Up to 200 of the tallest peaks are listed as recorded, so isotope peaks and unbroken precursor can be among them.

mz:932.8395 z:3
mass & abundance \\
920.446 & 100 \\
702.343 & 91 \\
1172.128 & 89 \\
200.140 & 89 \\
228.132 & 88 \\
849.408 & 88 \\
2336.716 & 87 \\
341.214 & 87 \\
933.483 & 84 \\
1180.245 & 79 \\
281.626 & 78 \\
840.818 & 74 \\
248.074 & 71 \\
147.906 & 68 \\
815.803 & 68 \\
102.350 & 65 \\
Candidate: NILLLGHGGSGKTTLTEALAFNGGAIDR 0.60
Observed mass: 2795.497 Da
Labelled peaks: 200.140 = a(2); 228.132 = b(2); 341.214 = b(3); 702.343 = y(7); 849.408 = y(8); 920.446 = y(9)

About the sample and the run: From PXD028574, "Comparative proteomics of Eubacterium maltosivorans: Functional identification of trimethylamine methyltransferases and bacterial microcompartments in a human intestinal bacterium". The sample originates from Eubacterium maltosivorans. Cell pellets were sonicated, reduced (DTT), denatured (urea), alkylated (acrylamide), cleaned up by PAC on speedbeads, trypsin-digested overnight; peptides analysed by nanoLC-MS/MS on an Orbitrap Exploris 480. Conditions of this sample: material: cells; medium: basal medium with 2.5 g/L peptone and 2.5 g/L yeast extract; time: late exponential phase. The proteins had been digested by trypsin. The mass spectrometer used was Orbitrap Exploris 480, with HCD as the fragmentation method.